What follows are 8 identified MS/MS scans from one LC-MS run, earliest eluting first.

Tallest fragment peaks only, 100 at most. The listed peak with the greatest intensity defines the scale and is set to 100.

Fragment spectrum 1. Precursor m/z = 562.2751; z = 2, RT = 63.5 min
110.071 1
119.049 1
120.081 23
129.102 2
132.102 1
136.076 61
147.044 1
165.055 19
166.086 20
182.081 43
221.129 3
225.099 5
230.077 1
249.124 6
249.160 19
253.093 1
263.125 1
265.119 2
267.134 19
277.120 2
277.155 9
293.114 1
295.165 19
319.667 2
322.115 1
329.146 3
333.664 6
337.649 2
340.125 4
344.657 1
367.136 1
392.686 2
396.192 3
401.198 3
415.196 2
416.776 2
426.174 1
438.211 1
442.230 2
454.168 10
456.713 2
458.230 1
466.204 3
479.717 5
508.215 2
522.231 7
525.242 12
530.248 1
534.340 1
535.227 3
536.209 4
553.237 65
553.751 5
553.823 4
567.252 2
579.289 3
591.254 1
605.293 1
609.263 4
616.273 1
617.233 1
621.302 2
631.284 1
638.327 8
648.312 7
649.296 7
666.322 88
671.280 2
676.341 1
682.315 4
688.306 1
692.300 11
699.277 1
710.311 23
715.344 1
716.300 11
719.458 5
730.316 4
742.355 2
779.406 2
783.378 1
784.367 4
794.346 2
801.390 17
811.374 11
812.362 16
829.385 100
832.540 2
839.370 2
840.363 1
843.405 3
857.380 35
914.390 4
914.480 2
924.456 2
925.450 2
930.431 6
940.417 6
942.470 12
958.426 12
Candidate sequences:
* SHDNVIYIY: 0.99
Backbone bonds with an ion: 7 of 8
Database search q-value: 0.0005
Precursor neutral mass: 1122.536 Da
Fragment ions: 110.07 = immonium H, 136.08 = immonium Y, 182.08 = y_1, 225.10 = b_2, 230.08 = int. DN, 253.09 = int. HD, 277.12 = b_5^2, 277.16 = y_2-18, 295.17 = y_2, 322.12 = b_3-18, 329.15 = int. DNV, 333.66 = b_6^2, 340.13 = b_3, 367.14 = int. HDN, 415.20 = b_7^2, 426.17 = a_4, 442.23 = int. DNVI, 454.17 = b_4, 458.23 = y_3, 466.20 = int. HDNV, 525.24 = a_5, 535.23 = b_5-18, 536.21 = b_5-17, 553.24 = b_5, 638.33 = a_6, 648.31 = b_6-18, 649.30 = b_6-17, 666.32 = b_6, 801.39 = a_7, 811.37 = b_7-18, 812.36 = b_7-17, 829.39 = b_7, 914.48 = a_8, 924.46 = b_8-18, 925.45 = b_8-17, 942.47 = b_8

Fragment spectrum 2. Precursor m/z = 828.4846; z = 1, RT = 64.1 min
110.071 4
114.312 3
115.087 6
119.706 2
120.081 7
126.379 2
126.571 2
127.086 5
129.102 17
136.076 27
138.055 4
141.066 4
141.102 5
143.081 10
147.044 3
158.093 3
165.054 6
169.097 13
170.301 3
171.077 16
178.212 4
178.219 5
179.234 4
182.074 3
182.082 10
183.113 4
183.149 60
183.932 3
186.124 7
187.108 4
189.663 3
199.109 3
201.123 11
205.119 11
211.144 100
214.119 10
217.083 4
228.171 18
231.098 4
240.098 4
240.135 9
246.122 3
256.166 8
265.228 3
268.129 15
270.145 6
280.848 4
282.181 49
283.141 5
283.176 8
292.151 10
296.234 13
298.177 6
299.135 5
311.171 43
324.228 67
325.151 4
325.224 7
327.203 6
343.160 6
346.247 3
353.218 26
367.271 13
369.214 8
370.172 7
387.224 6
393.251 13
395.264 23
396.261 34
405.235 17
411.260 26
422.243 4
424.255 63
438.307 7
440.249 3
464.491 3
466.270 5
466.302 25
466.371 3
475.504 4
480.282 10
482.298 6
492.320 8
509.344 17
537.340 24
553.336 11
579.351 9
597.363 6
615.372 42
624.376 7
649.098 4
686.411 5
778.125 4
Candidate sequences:
* AAAPIISSV: 0.99
Backbone bonds with an ion: 6 of 8
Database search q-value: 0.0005
Precursor neutral mass: 827.477 Da
Fragment ions: 115.09 = a_2, 143.08 = b_2, 186.12 = a_3, 187.11 = y_2-18, 205.12 = y_2, 214.12 = b_3, 240.14 = int. AAP, 282.18 = int. API, 283.18 = a_4, 292.15 = y_3, 311.17 = b_4, 324.23 = int. PII, 353.22 = int. AAPI, 387.22 = y_4-18, 395.26 = int. APII, 396.26 = a_5, 405.24 = y_4, 411.26 = int. PIIS, 424.26 = b_5, 509.34 = a_6, 537.34 = b_6, 597.36 = y_6-18, 615.37 = y_6, 624.38 = b_7, 686.41 = y_7

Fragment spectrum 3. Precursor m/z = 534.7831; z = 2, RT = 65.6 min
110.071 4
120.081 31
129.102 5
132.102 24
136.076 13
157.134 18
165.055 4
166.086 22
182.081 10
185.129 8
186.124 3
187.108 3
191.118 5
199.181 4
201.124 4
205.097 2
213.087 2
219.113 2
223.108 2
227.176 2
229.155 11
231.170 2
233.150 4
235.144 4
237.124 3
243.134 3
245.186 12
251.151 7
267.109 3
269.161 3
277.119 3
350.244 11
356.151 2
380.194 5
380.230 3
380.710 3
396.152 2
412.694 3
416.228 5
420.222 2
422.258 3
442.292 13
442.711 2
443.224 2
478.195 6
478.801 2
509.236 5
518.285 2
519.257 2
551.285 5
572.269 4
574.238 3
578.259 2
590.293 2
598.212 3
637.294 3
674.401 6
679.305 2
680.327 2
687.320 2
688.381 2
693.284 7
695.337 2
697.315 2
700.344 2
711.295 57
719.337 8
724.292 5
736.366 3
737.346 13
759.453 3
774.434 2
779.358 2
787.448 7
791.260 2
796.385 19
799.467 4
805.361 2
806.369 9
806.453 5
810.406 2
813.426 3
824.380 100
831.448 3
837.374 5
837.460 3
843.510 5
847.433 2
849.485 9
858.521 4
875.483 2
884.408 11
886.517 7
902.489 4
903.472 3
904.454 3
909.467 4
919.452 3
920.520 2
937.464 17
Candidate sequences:
* LHEESDLLL: 0.99
Backbone bonds with an ion: 6 of 8
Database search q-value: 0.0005
Precursor neutral mass: 1067.552 Da
Fragment ions: 110.07 = immonium H, 132.10 = y_1, 227.18 = y_2-18, 245.19 = y_2, 251.15 = b_2, 356.15 = b_6^2, 380.19 = b_3, 396.15 = int. HEE, 412.69 = b_7^2, 509.24 = b_4, 578.26 = b_5-18, 693.28 = b_6-18, 711.30 = b_6, 796.39 = a_7, 806.37 = b_7-18, 824.38 = b_7, 909.47 = a_8, 919.45 = b_8-18, 937.46 = b_8

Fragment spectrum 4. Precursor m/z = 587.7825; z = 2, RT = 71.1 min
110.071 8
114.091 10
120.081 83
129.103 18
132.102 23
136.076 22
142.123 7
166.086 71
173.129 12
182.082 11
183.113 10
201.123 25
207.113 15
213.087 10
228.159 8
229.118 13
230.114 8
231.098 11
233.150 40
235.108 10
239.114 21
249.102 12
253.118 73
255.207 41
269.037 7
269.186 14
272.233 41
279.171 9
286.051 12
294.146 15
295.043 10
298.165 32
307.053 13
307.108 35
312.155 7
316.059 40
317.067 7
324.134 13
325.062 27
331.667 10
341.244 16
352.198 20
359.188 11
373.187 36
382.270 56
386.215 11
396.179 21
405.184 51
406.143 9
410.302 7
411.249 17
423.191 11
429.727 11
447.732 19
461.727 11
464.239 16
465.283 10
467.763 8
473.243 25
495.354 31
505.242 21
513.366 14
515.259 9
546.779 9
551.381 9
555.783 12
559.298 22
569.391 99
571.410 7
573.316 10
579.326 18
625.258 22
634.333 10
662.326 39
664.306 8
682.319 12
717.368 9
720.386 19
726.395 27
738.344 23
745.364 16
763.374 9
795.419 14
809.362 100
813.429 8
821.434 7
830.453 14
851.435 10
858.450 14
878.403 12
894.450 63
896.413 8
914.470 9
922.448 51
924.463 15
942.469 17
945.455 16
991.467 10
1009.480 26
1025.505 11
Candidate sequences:
* TQREFM[+15.9949]LSF: 0.99
Backbone bonds with an ion: 7 of 8
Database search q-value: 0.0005
Precursor neutral mass: 1173.550 Da
Fragment ions: 120.08 = immonium F, 166.09 = y_1, 213.09 = b_2-17, 230.11 = b_2, 235.11 = y_2-18, 253.12 = y_2, 331.67 = b_5^2, 386.22 = b_3, 396.18 = b_6-18^2, 405.18 = b_6^2, 461.73 = b_7^2, 505.24 = b_8^2, 515.26 = b_4, 555.78 = p-64^2, 634.33 = a_5, 662.33 = b_5, 745.36 = b_6-64, 809.36 = b_6, 858.45 = b_7-64, 894.45 = a_7, 922.45 = b_7, 945.46 = y_7, 991.47 = b_8-18, 1009.48 = b_8

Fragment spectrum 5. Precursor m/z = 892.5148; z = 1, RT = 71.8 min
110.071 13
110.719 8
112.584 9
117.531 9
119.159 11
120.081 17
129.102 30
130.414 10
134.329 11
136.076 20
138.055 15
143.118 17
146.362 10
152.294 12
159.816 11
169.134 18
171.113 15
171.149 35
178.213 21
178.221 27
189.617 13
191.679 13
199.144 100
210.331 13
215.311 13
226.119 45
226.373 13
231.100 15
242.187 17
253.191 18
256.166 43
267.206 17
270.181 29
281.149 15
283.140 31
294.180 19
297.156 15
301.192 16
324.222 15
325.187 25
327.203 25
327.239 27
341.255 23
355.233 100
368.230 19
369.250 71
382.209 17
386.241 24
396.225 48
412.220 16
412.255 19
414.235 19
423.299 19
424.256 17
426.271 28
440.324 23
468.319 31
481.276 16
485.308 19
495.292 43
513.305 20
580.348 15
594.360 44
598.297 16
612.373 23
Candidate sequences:
* VVVGIGSVY: 0.98
Backbone bonds with an ion: 4 of 8
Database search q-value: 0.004
Precursor neutral mass: 891.508 Da
Fragment ions: 136.08 = immonium Y, 171.15 = a_2, 199.14 = b_2, 256.17 = int. VVG, 270.18 = int. VGI, 281.15 = y_2, 327.20 = int. VGIG, 327.24 = a_4, 355.23 = b_4, 369.25 = int. VVGI, 440.32 = a_5, 468.32 = b_5, 594.36 = b_7-18, 612.37 = b_7

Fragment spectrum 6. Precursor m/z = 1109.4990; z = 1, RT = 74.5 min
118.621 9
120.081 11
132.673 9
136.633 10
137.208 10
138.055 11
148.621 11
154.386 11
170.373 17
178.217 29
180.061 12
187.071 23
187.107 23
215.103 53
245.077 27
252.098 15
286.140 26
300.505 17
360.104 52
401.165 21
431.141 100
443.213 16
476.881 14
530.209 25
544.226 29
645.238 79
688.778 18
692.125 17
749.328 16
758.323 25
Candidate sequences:
* DVADEDILGY: 0.99
Backbone bonds with an ion: 6 of 9
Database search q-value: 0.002
Precursor neutral mass: 1108.492 Da
Fragment ions: 187.11 = a_2, 215.10 = b_2, 286.14 = b_3, 360.10 = int. DED, 401.17 = b_4, 431.14 = int. ADED, 530.21 = b_5, 645.24 = b_6, 758.32 = b_7

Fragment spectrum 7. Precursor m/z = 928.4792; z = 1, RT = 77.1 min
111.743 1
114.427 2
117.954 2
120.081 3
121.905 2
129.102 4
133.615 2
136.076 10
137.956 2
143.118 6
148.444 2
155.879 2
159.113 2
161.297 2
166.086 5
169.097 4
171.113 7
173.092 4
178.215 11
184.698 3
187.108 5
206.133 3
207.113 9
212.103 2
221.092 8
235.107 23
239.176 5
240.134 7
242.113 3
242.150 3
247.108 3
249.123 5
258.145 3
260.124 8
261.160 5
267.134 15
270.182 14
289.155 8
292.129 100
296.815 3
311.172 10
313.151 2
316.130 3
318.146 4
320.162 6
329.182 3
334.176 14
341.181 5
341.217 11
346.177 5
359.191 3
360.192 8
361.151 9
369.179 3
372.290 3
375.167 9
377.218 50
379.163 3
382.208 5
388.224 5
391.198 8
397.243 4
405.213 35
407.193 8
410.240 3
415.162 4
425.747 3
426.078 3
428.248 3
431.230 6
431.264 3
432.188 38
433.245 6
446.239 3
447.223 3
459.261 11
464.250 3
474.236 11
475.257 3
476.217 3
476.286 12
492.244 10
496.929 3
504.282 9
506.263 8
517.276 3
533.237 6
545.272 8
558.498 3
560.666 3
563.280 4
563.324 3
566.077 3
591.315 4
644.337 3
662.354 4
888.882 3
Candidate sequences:
* AYGLVSATF: 0.99
Backbone bonds with an ion: 7 of 8
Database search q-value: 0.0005
Precursor neutral mass: 927.472 Da
Fragment ions: 120.08 = immonium F, 136.08 = immonium Y, 166.09 = y_1, 207.11 = a_2, 235.11 = b_2, 240.13 = int. VSA-18, 242.11 = int. SAT-18, 249.12 = y_2-18, 258.15 = int. VSA, 260.12 = int. SAT, 267.13 = y_2, 270.18 = int. GLV, 292.13 = b_3, 320.16 = y_3-18, 334.18 = int. YGL, 359.19 = int. VSAT, 377.22 = a_4, 405.21 = b_4, 407.19 = y_4-18, 433.25 = int. YGLV, 476.29 = a_5, 504.28 = b_5, 506.26 = y_5-18, 591.32 = b_6, 644.34 = b_7-18, 662.35 = b_7

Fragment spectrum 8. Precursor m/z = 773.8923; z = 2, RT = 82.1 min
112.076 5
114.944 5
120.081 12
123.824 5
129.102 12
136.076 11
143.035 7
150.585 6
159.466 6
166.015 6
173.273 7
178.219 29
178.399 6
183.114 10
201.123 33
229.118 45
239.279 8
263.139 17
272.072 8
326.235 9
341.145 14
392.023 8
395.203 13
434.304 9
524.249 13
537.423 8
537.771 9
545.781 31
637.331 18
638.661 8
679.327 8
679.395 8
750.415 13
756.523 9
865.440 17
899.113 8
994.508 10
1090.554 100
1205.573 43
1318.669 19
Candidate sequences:
* EVIDPQDLLEGRY: 0.99
Backbone bonds with an ion: 8 of 12
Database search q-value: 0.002
Precursor neutral mass: 1545.770 Da
Fragment ions: 136.08 = immonium Y, 201.12 = a_2, 229.12 = b_2, 341.15 = int. DPQ, 395.20 = y_3, 524.25 = y_4, 545.78 = y_9^2, 637.33 = y_5, 750.42 = y_6, 865.44 = y_7, 1090.55 = y_9, 1205.57 = y_10, 1318.67 = y_11

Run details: Organism: Homo sapiens. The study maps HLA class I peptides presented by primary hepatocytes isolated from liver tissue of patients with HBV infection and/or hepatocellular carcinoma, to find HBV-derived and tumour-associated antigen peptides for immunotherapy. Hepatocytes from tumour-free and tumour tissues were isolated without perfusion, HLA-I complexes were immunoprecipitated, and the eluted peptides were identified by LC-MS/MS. Experimental condition: extract: HLA-I bound peptides (immunoprecipitation). The peptides were analyzed without enzymatic digestion. Tandem mass spectra were obtained on Orbitrap Fusion Lumos by means of HCD fragmentation.